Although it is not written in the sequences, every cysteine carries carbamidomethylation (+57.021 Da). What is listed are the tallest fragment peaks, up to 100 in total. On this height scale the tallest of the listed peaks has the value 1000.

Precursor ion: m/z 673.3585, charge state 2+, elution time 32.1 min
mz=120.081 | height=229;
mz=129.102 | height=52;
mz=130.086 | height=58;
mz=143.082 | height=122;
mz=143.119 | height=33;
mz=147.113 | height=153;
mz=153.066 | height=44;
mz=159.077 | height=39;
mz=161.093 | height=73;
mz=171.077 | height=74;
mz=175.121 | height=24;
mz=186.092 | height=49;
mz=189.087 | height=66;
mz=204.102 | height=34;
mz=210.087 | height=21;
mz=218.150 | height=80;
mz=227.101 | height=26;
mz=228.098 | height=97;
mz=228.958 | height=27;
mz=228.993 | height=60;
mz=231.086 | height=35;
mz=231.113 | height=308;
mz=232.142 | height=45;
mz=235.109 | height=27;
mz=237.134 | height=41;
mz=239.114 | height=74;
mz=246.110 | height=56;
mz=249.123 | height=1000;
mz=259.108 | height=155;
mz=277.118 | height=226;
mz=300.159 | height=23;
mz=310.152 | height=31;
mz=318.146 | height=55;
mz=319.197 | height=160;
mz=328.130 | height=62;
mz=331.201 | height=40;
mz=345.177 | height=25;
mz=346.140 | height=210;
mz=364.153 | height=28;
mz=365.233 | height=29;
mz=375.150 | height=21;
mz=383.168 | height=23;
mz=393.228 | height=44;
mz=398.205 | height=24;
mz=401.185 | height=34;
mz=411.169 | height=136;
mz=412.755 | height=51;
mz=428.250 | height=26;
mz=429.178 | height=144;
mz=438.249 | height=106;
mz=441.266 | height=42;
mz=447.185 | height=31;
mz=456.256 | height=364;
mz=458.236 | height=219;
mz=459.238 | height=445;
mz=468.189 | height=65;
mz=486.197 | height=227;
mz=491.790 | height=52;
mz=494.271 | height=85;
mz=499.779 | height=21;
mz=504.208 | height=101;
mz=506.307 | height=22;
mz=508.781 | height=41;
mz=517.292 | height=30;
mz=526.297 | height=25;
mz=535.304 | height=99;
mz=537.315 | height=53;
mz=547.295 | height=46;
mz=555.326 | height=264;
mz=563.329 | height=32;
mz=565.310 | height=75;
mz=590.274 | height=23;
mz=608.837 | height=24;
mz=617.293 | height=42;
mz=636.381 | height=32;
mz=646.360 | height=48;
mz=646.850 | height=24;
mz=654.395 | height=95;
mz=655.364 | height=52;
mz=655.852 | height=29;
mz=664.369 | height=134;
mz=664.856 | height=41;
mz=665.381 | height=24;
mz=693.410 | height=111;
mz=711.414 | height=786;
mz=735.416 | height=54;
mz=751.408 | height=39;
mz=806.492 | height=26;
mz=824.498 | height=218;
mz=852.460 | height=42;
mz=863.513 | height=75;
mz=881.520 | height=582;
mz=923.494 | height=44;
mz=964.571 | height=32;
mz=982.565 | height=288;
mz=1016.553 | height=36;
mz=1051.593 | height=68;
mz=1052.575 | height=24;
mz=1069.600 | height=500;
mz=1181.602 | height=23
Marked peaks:
y1	147.113
y2	218.150
y3	319.197
y4	456.256
y5	555.326
y6	654.395
y7	711.414
y8	824.498
y8²⁺	412.755
y9	881.520
y9²⁺	441.266
y10	982.565
y10²⁺	491.790
y11	1069.600
y11²⁺	535.304
y12²⁺	608.837
b2	277.118
b3	364.153
y1-H2O	129.102
y1-NH3	130.086
y4-H2O	438.249
y5-H2O	537.315
y6-H2O	636.381
y7-H2O	693.410
y8-H2O	806.492
y9-H2O	863.513
y11-H2O	1051.593
y11-NH3	1052.575
y11-H2O²⁺	526.297
b2-H2O	259.108
b3-H2O	346.140
b4-H2O	447.185
b5-H2O	504.208
b6-H2O	617.293
b12-H2O	1181.602
a2	249.123
int TG	159.077
int ST-CO	161.093
int ST-H2O	171.077
int ST	189.087
int STG-H2O	228.098
int FS	235.109
int VH	237.134
int HT	239.114
int STG	246.110
int HTA	310.152
Imm-F	120.081
Best match: EFSTGLGVVHTAK [near certain]
PTMs: none
Chemical formula: C60H96N16O19
Calculated mass: 1344.7038 Da
Precursor mass error: -1.0 ppm
Bonds covered: 12 of 12

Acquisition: Experimental condition: organism: Metallosphaera javensis and Candidatus Micrarchaeota ARM-1; material: whole cells; treatment: co-culture with symbiont ARM-1. Proteins were digested with trypsin. Tandem mass spectra were obtained on Orbitrap Exploris 480 by means of HCD fragmentation.